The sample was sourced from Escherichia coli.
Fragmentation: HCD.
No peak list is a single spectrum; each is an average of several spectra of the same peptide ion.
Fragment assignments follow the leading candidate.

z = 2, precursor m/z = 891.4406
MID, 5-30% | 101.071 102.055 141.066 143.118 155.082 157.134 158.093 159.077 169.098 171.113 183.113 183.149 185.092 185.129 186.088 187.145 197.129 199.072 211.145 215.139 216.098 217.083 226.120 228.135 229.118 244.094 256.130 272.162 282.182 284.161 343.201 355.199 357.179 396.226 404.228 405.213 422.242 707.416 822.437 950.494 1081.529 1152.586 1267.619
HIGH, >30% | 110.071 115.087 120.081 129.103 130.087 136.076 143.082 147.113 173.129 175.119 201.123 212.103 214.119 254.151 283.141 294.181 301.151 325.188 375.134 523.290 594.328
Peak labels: {"Q immonium": 101.071, "a2": 115.087, "F immonium": 120.081, "y1-H2O": 129.103, "y1-NH3": 130.087, "AS-H2O internal": 141.066, "b2": 143.082, "y1": 147.113, "IA-CO internal": 157.134, "AS internal": 159.077, "SL-CO internal": 173.129, "SL-H2O internal": 183.113, "IA internal": 185.129, "LT-CO internal": 187.145, "LT-H2O internal": 197.129, "TN[+0.9840]-H2O internal": 199.072, "SL internal": 201.123, "b3": 214.119, "LT internal": 215.139, "QD-CO internal": 216.098, "TN[+0.9840] internal": 217.083, "DI internal": 229.118, "QD internal": 244.094, "ASL-H2O internal": 254.151, "ASL internal": 272.162, "b4-H2O": 283.141, "y2": 294.181, "b4": 301.151, "AASL internal": 343.201, "QDI internal": 357.179, "MQD internal": 375.134, "b5-H2O": 396.226, "y3-H2O": 404.228, "y3-NH3": 405.213, "y3": 422.242, "y4": 523.290, "y5": 594.328, "y6": 707.416, "y7": 822.437, "y8": 950.494, "y9": 1081.529, "y10": 1152.586, "y11": 1267.619}
What it could be:
  AAASLTN[+0.9840]AMQDIATQFK (99%)
Calculated mass: 1780.8666 Da; Intensity explained: 74%; Backbone bonds with an ion: 14 of 16; Protein: Molybdate-binding protein ModA (modA, P37329); Protein positions: 33-49; Protein's organism: Escherichia coli